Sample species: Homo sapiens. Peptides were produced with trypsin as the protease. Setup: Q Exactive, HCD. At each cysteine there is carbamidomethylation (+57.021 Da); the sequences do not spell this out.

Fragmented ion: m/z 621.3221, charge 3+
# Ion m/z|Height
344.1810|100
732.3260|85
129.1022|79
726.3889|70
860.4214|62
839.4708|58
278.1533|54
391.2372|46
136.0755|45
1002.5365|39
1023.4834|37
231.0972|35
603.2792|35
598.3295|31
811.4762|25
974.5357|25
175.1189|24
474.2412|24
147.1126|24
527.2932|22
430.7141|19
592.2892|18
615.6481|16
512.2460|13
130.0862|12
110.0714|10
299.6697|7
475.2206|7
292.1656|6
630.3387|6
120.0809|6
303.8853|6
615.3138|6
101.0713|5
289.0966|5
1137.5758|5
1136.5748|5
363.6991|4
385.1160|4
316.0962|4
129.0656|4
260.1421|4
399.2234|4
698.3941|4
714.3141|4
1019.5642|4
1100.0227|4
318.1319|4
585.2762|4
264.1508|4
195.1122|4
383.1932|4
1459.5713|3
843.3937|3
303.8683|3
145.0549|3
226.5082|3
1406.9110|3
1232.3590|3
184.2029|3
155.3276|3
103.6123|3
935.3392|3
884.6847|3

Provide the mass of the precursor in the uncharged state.
In daltons, 1860.944, from (m/z − 1.00728) × 3.

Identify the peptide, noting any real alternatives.
RLQEAQLYKEEGNQR (confidence 99%)

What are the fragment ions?
| m/z | ion |
|---|---|
| 732.3260 | y6+ |
| 726.3889 | b6+ |
| 860.4214 | y7+ |
| 839.4708 | b7+ |
| 136.0755 | imm(Y) |
| 1002.5365 | b8+ |
| 1023.4834 | y8+ |
| 603.2792 | y5+ |
| 598.3295 | b5+ |
| 811.4762 | a7+ |
| 974.5357 | a8+ |
| 175.1189 | y1+ |
| 474.2412 | y4+ |
| 527.2932 | b4+ |
| 430.7141 | y7++ |
| 615.6481 | precursor-NH3+++ |
| 512.2460 | y8++ |
| 299.6697 | b5++ |
| 292.1656 | int YK |
| 630.3387 | b10++ |
| 615.3138 | precursor-H2O+++ |
| 101.0713 | imm(Q) |
| 1137.5758 | y9+ isotope |
| 1136.5748 | y9+ |
| 363.6991 | b6++ |
| 698.3941 | a6+ |
| 714.3141 | y6-H2O+ |
| 585.2762 | y5-H2O+ |
| 264.1508 | b4++ |
| 843.3937 | y7-NH3+ |

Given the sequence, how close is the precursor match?
The mass error is +0.1 ppm, as the calculated m/z is 621.3220.